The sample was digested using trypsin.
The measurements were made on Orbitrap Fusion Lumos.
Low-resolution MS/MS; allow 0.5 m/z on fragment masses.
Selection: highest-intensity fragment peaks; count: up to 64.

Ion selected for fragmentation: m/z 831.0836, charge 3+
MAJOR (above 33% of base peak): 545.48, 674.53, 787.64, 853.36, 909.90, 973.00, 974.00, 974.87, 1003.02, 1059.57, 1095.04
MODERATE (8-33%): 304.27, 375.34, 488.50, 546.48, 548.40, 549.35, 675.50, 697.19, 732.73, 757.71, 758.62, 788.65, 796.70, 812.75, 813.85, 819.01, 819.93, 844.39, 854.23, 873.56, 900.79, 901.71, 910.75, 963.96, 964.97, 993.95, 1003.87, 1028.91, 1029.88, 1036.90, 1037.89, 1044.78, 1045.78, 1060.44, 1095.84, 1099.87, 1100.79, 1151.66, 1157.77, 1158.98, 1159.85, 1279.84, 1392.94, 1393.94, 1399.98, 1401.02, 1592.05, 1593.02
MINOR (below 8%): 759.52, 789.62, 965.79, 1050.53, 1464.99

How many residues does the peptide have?
22 residues long.

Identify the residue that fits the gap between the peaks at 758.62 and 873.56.
Delta = 114.94; match: aspartate (D) (residue mass 115.03).

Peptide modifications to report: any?
No, there is none to report.

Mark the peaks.
y2	304.27
y3	375.34
y4	488.50
y5	545.48
y5+i	546.48
b5	548.40
b5+i	549.35
y6	674.53
y6+i	675.50
b12(2+)	697.19
b13(2+)	732.73
b7	758.62
b7+i	759.52
y7	787.64
y7+i	788.65
b14(2+)	796.70
b15(2+)	853.36
b8	873.56
y8 or b16-H2O(2+)	900.79
b16(2+)	909.90
y17(2+)	973.00
b20(2+)	1095.04
y10	1099.87
y10+i	1100.79
b10	1151.66
b11	1279.84
b12	1392.94
b12+i	1393.94
b14	1592.05
b14+i	1593.02

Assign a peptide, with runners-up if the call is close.
MSSLEPIDYDQIAQLLEGLAER - high, 99%

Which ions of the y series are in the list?
y2, y3, y4, y5, y6, y7, y10 and y17.

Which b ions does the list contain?
b5, b7, b8, b10, b11, b12, b13, b14, b15, b16 and b20.